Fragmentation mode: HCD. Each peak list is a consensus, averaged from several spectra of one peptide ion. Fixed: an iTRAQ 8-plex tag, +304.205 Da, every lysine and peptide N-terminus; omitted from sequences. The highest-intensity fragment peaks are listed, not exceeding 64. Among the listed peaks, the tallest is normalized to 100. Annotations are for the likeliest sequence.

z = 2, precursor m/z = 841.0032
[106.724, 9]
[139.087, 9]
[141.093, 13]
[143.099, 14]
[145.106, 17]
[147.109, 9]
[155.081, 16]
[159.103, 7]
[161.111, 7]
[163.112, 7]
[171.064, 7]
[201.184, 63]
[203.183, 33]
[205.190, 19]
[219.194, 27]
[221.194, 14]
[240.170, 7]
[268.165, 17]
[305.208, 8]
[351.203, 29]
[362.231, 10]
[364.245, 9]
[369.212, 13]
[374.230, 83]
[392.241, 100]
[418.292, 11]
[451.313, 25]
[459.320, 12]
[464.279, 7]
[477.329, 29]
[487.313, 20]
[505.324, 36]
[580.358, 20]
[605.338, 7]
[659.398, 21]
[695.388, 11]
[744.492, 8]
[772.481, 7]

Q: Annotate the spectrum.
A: y1 at 451.313 | y2 at 580.358 | y3 at 695.388 | b1 at 392.241 | b2 at 505.324 | b4 at 659.398 | b5 at 772.481 | b2-H2O at 487.313 | a1 at 364.245 | a2 at 477.329 | a5 at 744.492 | internal LPG at 268.165 | internal PGIT at 369.212 | whole tag at 305.208

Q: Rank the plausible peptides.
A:
1. SLPGITIDEK, probability 99%

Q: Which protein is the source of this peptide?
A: Dihydrolipoyl dehydrogenase 1, mitochondrial (LPD1, Q9M5K3), residues 190 to 199; the same sequence is also encoded elsewhere (other genes: 1).

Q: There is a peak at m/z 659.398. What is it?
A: The signal at m/z 659.398 is annotated b4: the first 4 residues (SLPG), charge 1+.